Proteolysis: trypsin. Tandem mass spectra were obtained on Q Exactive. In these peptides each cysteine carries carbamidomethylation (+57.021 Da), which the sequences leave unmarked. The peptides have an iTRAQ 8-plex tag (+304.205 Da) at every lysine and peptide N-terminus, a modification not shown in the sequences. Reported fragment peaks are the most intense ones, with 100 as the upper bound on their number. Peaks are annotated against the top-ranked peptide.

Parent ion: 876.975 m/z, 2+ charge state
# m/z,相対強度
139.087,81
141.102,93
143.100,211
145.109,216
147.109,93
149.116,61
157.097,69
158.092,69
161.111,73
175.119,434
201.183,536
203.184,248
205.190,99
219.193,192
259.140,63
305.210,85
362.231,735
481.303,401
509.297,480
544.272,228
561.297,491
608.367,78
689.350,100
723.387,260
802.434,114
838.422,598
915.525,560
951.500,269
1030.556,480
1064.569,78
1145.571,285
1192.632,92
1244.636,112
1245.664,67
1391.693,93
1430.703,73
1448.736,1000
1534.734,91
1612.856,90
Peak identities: no ion series assigned
Candidates, best first: unknown
Observed mass: 1751.935 Da